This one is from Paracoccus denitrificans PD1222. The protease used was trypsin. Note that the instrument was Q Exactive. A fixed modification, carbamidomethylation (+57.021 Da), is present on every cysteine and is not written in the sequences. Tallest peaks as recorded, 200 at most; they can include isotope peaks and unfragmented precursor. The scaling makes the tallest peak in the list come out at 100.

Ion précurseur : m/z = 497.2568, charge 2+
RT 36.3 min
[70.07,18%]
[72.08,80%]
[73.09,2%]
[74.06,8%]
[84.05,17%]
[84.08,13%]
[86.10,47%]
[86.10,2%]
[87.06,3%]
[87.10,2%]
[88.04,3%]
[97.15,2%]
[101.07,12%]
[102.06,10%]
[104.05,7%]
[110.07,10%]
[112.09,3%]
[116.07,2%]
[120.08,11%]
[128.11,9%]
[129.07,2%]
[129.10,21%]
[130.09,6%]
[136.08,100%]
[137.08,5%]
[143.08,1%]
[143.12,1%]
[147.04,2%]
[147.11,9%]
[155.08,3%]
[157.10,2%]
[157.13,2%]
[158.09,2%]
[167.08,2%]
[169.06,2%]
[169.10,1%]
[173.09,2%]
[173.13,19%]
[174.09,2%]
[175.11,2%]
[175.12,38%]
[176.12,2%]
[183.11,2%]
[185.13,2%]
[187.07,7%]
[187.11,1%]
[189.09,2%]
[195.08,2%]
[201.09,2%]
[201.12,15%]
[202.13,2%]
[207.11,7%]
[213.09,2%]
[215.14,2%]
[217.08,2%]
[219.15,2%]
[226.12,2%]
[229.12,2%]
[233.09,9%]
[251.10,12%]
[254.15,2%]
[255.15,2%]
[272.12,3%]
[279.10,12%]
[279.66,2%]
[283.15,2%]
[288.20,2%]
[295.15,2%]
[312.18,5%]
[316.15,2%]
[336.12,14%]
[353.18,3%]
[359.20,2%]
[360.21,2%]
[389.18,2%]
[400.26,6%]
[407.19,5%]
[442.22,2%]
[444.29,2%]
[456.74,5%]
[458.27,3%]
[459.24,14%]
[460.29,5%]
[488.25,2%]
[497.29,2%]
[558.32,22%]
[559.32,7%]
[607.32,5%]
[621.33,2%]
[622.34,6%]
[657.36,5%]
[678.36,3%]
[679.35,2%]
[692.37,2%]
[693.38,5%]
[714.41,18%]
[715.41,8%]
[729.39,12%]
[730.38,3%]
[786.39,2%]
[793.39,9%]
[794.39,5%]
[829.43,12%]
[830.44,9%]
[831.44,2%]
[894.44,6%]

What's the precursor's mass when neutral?
Subtract 1.00728 from the m/z and multiply the result by 2: 992.499 Da.

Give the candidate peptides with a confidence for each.
VTDAM[Oxidation]TALR (prob. 0.99)

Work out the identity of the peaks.
72.08 -> Imm-V, 73.09 -> Imm-V isotope, 74.06 -> Imm-T, 86.10 -> Imm-L/I, 87.10 -> Imm-L/I isotope, 88.04 -> Imm-D, 104.05 -> Imm-M, 112.09 -> Imm-R-NH3, 158.09 -> y(1)-NH3, 173.13 -> a(2), 175.12 -> y(1), 176.12 -> y(1) isotope, 183.11 -> b(2)-H2O, 201.12 -> b(2), 202.13 -> b(2) isotope, 288.20 -> y(2), 316.15 -> b(3), 460.29 -> y(4), 488.25 -> prec-H2O++, 607.32 -> y(5), 678.36 -> y(6), 729.39 -> y(7)-CH4SO, 730.38 -> y(7)-CH4SO isotope, 793.39 -> y(7), 830.44 -> y(8)-CH4SO, 831.44 -> y(8)-CH4SO isotope, 894.44 -> y(8)